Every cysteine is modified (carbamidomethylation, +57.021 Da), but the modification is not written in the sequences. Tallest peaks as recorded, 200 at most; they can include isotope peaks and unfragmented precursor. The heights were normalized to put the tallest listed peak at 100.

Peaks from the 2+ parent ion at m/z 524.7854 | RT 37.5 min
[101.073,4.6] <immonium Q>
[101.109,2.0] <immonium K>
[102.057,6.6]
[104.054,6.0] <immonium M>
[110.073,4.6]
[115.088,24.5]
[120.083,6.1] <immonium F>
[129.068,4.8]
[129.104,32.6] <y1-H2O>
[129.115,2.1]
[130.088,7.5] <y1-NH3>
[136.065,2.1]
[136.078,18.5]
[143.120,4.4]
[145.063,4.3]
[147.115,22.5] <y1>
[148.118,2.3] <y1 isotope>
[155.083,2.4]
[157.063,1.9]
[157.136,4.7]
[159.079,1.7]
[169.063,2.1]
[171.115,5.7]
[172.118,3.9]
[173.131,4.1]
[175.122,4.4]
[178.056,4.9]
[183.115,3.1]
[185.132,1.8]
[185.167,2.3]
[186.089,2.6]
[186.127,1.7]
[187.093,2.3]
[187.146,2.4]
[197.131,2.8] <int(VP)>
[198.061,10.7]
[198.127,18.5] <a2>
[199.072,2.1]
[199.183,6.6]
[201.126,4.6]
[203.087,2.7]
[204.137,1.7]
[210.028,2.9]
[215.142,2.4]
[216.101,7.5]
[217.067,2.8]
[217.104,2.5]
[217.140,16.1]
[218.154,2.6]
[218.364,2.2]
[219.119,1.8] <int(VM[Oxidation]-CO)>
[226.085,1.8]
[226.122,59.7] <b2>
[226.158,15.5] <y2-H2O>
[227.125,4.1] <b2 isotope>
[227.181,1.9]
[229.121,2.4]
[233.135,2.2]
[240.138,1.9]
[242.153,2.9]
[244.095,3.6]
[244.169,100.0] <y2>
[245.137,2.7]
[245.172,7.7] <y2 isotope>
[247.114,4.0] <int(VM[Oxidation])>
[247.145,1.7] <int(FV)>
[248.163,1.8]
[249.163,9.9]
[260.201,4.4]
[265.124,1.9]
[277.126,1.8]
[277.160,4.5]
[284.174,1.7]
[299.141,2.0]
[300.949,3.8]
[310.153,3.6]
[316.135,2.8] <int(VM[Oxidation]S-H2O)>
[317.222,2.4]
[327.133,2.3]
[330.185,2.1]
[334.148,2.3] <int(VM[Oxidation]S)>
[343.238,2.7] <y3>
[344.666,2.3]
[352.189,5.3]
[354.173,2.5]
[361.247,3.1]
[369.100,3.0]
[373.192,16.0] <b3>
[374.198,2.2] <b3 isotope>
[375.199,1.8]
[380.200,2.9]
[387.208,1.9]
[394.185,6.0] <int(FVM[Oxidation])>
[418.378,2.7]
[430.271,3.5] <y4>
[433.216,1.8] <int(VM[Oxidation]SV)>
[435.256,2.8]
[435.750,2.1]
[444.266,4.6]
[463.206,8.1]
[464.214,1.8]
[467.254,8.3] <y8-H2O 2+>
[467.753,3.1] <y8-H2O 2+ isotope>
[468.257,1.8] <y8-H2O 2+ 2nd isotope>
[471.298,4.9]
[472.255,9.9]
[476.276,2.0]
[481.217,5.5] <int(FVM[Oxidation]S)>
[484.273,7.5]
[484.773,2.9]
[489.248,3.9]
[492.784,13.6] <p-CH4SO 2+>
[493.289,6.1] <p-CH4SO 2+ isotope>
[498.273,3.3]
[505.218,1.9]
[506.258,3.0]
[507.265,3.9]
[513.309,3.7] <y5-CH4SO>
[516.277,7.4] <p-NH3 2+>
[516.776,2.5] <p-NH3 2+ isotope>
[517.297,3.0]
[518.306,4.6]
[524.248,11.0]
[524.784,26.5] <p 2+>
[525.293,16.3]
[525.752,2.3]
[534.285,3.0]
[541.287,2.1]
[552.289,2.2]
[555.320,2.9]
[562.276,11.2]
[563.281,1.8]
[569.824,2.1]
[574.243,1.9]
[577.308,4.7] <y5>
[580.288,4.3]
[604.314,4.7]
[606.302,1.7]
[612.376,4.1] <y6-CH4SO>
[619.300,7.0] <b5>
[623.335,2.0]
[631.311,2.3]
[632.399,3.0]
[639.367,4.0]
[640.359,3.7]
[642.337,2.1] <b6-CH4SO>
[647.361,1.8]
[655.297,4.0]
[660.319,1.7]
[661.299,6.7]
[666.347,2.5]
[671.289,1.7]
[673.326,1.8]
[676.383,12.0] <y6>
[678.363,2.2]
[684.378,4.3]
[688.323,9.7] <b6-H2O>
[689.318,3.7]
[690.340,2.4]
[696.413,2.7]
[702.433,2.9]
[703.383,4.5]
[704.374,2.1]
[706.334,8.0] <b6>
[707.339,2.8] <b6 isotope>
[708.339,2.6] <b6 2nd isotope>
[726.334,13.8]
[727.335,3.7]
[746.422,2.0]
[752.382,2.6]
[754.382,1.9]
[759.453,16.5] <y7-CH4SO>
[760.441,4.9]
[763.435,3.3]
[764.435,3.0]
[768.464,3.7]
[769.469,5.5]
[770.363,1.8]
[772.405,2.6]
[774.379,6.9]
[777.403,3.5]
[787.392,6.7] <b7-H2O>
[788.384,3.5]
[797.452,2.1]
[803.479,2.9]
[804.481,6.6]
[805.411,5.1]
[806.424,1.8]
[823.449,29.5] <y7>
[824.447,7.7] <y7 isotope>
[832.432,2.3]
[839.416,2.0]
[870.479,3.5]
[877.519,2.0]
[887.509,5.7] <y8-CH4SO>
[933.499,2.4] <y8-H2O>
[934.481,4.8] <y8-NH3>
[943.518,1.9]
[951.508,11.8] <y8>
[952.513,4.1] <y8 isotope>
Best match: PQFVM[Oxidation]SVPK - 99%
Precursor error: +13.3 ppm
Explained intensity: 49%
Protein match: Aldehyde-alcohol dehydrogenase (adhE, A0AAW9JXB7)
Neutral mass: 1047.556 Da
Cleavage: one end was not made by the enzyme

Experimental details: Recorded for this sample: material: bacterial cells; medium: meat simulation medium; time: exponential growth phase. Protease used: trypsin. MS2 spectra: HCD, acquired on Q Exactive HF-X.